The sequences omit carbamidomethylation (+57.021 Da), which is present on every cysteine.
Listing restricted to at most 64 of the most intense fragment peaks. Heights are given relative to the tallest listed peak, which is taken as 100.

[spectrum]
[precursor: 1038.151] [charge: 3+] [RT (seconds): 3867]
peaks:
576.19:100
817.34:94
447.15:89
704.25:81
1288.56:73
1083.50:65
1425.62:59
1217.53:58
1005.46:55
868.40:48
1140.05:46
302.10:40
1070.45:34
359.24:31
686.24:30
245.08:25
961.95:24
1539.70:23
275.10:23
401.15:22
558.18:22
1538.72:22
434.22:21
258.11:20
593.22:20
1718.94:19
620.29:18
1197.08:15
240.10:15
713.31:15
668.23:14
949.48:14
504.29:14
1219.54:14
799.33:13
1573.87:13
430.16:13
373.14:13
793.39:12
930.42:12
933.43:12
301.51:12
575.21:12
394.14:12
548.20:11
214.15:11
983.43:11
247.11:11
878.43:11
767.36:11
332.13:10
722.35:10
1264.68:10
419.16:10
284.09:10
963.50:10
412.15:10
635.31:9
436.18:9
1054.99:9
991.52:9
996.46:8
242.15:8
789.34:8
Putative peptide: QYGDEQIIGVSGPTELHAFSDTFGEVCR (confidence 99%)
PTMs: only the fixed ones
Matched intensity: 75%
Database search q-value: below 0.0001
Precursor neutral mass: 3111.431 Da
Order not fixed by the main ion series: Q1-E5, Q6-I7, P13-E15, G24-E25, V26-R28
Ion assignments: 214.15 = internal-QI-CO, 240.10 = internal-EQ-H2O, 242.15 = internal-QI, 245.08 = internal-DE, 258.11 = internal-EQ, 275.10 = b2-NH3, 284.09 = internal-GDE-H2O, 302.10 = internal-GDE, 332.13 = b3-NH3, 373.14 = internal-DEQ, 430.16 = internal-GDEQ, 434.22 = y3, 447.15 = b4-NH3, 575.21 = b5-H2O, 576.19 = b5-NH3, 593.22 = b5, 620.29 = y5, 704.25 = b6-NH3, 713.31 = y12²⁺, 767.36 = y6, 817.34 = b7-NH3, 868.40 = y7, 930.42 = b8-NH3, 933.43 = y16²⁺, 961.95 = y17²⁺, 983.43 = y8, 996.46 = y18-H2O²⁺, 1005.46 = y18²⁺, 1054.99 = y19²⁺, 1070.45 = y9, 1083.50 = y20²⁺, 1140.05 = y21²⁺, 1217.53 = y10, 1288.56 = y11, 1425.62 = y12, 1538.72 = y13

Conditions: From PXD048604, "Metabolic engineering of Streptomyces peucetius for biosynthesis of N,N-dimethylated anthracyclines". The origin of the sample is Streptomyces peucetius subsp. caesius. Protein digestion was performed with trypsin. Setup: Q Exactive HF, HCD.